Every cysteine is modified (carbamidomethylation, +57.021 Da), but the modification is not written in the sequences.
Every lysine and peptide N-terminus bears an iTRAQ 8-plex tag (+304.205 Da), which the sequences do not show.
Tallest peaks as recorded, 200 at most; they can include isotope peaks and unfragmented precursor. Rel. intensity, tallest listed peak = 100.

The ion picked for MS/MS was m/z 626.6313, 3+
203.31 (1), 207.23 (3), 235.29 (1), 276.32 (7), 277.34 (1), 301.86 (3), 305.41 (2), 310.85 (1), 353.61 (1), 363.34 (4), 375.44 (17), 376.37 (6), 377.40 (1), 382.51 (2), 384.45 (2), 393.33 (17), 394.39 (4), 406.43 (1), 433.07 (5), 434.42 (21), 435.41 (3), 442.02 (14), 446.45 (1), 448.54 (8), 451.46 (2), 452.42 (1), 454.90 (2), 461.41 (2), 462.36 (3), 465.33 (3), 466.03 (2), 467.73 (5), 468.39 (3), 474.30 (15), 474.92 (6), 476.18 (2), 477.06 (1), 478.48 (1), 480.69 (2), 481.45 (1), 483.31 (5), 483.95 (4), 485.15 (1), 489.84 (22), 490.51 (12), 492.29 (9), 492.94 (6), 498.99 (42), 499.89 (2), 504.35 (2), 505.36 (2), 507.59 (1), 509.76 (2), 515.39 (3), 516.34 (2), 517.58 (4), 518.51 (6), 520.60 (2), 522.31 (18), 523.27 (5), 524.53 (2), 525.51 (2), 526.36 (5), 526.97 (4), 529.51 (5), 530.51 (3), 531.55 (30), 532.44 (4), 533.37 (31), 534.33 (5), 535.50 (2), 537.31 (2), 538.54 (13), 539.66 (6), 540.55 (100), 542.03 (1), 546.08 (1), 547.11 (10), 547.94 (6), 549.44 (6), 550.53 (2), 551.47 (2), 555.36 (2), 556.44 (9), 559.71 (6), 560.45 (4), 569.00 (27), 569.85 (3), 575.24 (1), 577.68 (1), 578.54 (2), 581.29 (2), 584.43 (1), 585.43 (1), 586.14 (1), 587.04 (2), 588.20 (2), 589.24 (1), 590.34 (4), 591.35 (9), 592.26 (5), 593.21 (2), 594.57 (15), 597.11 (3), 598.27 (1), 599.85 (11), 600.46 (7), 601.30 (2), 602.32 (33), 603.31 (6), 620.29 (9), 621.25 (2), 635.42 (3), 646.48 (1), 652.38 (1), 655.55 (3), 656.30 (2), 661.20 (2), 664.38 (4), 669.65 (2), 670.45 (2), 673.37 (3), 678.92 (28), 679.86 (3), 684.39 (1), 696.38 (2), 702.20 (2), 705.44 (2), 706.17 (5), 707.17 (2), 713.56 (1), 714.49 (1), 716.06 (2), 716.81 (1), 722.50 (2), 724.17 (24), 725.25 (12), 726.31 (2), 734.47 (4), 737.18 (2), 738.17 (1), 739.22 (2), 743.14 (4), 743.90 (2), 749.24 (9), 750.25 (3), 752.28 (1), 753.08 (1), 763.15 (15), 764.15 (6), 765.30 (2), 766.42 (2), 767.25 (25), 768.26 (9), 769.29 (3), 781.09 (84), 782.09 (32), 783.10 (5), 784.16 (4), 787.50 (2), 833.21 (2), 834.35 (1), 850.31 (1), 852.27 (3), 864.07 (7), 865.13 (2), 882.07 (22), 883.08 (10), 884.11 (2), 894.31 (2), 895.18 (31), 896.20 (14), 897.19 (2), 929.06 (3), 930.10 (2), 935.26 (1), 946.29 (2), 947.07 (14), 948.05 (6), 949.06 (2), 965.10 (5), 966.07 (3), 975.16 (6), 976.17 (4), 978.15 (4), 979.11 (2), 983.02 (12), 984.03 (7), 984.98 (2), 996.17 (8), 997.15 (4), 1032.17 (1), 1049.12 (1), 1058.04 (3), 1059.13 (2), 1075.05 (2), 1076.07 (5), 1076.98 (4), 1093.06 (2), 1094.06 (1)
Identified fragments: 393.33 [y2 +W(+31.99)R] | 522.31 [y3 +E] | 724.17 [y5 +DS] | 781.09 [y6 +G] | 882.07 [y7 +T] | 442.02 [y7++] | 492.29 [y8++ +T] | 556.44 [y9++ +Q] | 533.37 [b2 +EV] | 620.29 [b3 +S] | 767.25 [b4 +F] | 895.18 [b5 +Q] | 498.99 [b6++ +T] | 678.92 [b10++] | 547.11 [y9-H2O++] | 602.32 [b3-H2O] | 749.24 [b4-H2O] | 489.84 [b6-H2O++] | 540.55 [b7-H2O++] | 394.39 [y2 13C] | 523.27 [y3 13C] | 534.33 [b2 13C] | 603.31 [b3-H2O 13C] | 621.25 [b3 13C] | 725.25 [y5 13C] | 750.25 [b4-H2O 13C] | 768.26 [b4 13C] | 782.09 [y6 13C] | 883.08 [y7 13C] | 896.20 [b5 13C]
Best hit: EVSFQTTGDSEW(+31.99)R - 90%
Mods: dioxidation on W12
Formula: C73[13C]7H120N21[15N]O30
Mass error: -1.3 ppm
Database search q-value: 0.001
From protein: Complement component 1 Q subcomponent-binding protein, mitochondrial (C1qbp, O35796)
Observed mass: 1876.872 Da
Order taken from the database: E1-V2, D9-S10, W12-R13

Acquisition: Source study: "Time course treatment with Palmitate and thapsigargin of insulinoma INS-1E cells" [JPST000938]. Sample species: Rattus rattus. Recorded for this sample: material: INS-1E insulinoma cells; strain: INS-1E. The digest was prepared with trypsin. Acquisition: CID on LTQ Orbitrap Velos. The fragment scans are low resolution (about ±0.5 m/z).